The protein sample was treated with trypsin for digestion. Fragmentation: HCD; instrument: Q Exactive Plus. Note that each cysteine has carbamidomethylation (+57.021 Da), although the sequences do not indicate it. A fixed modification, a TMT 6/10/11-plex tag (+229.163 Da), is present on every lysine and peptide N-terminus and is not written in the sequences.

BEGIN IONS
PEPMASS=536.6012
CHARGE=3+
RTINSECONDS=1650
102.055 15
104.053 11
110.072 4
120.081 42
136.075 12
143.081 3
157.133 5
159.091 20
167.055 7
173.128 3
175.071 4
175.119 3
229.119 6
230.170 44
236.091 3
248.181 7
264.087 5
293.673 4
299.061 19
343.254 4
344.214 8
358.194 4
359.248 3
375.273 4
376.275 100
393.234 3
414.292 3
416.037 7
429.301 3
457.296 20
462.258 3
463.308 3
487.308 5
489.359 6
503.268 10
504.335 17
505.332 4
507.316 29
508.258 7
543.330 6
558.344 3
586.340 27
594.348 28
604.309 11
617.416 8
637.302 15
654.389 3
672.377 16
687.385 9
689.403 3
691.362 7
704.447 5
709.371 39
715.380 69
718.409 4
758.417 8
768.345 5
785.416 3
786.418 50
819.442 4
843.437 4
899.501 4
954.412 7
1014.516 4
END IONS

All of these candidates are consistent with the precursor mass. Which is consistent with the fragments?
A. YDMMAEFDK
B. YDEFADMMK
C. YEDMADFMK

C fits best.

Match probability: 0.98
Explained peaks: Imm-E at 102.055, Imm-M at 104.053, Imm-F at 120.081, Imm-Y at 136.075, intact tag at 230.170, y1-NH3 at 359.248, y1 at 376.275, b1 at 393.234, y2 at 507.316, b3 at 637.302, y3 at 654.389, b4 at 768.345, b6 at 954.412